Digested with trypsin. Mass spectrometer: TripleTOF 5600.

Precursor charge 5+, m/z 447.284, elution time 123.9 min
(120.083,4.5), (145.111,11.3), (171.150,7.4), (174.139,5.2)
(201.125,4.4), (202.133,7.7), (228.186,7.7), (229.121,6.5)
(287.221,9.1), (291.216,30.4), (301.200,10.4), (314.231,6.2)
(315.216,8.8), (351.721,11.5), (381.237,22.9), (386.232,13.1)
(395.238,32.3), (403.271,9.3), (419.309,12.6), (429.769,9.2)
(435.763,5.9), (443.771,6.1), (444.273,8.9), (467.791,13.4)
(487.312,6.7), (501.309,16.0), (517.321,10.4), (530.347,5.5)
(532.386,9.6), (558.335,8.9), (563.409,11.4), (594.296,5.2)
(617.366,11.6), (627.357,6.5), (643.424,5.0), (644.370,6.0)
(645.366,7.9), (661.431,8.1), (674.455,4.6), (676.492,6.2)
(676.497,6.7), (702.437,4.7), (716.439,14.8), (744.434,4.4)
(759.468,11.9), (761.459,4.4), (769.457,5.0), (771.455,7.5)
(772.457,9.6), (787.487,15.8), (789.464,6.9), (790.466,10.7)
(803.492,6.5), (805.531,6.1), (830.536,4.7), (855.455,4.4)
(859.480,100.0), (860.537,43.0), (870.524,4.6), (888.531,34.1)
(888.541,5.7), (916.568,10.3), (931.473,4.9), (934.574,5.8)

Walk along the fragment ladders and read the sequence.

The precursor is at m/z 447.284, its charge is 5+, and its neutral mass is 2231.384 Da.

y ladder, starting at 19.018 for water plus a proton, read from the C-terminus:
y1 291.216: +272.198 = K(+144.10)
y2 563.409: +272.193 = K(+144.10)
y3 676.497: +113.088 = L/I
y4 805.531: +129.034 = E
y5 934.574: +129.043 = E
Spacing between the final y ion and MH+: 1297.82 = an open gap

b ladder, read from the N-terminal end, beginning with a proton (1.007):
b1 202.133: +201.126 = G with the terminal +144.10
b2 315.216: +113.083 = L/I
b4 702.437: +387.221 = a gap (could be D + K(+144.10), in either order)
b5 789.464: +87.027 = S
b6 888.541: +99.077 = V

Joining the ladders at b 888.541 and y 934.574: 410.28 = an open gap

Result: [+144.1021]-GL<387.221>SV<410.28>EELK[+144.1021]K[+144.1021], incomplete where a mass is shown. L is written for L/I.

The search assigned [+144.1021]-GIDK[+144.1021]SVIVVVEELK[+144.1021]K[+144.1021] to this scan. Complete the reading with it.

DK[+144.1021] weighs 387.224, for the gap of 387.221.
IVVV weighs 410.289, for the gap of 410.28.
The peptide's calculated mass is 2231.395 Da.

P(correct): 99%
Peak identities: 174.139: a1 | 202.133: b1 | 287.221: a2 | 291.216: y1 | 315.216: b2 | 351.721: b4^2 | 386.232: b5-18^2 | 395.238: b5^2 | 403.271: y4^2 | 435.763: b6-18^2 | 467.791: y5^2 | 501.309: b7^2 | 517.321: y6^2 | 563.409: y2 | 644.370: internal-EELK[+144.1021] | 676.497: y3 | 702.437: b4 | 771.455: b5-18 | 772.457: b5-17 | 789.464: b5 | 805.531: y4 | 860.537: a6 | 870.524: b6-18 | 888.541: b6 | 916.568: y5-18 | 934.574: y5